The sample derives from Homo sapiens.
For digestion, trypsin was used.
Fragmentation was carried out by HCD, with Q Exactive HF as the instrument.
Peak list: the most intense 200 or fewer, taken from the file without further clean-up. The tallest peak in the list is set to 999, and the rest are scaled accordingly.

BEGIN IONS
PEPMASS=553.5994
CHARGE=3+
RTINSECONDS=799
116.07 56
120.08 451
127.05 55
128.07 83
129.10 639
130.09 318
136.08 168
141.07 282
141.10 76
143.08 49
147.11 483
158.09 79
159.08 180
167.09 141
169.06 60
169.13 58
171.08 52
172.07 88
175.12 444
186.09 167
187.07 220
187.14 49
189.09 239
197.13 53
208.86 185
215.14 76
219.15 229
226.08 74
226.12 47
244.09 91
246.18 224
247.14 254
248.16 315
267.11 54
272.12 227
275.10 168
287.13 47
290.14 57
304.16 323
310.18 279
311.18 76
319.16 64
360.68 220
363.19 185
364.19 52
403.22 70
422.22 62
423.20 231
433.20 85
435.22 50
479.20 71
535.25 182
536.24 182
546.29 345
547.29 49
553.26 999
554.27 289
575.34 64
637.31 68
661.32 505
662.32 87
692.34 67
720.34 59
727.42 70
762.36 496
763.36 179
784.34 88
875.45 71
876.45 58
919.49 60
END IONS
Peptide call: [+57.0215]-NKHEAM[+15.9949]ITDLEER
Assignment confidence: weak, 60%
Other possibilities: NKH[+57.0215]EAM[+15.9949]ITDLEER (very weak, 15%); NKHE[+57.0215]AM[+15.9949]ITDLEER (very weak, 5%)
Too few site-determining ions to place the modification firmly.
Protein: Myosin-9 (MYH9, P35579) | Taxon: Homo sapiens
Interpreted peaks for the leading candidate:
175.12	y_1
304.16	y_2
433.20	y_3
546.29	y_4
661.32	y_5
762.36	y_6
875.45	y_7
172.07	b_1
637.31	b_5
319.16	b_5^2
784.34	b_6
158.09	y_1-17
287.13	y_2-17
547.29	y_4+i
662.32	y_5+i
763.36	y_6+i
876.45	y_7+i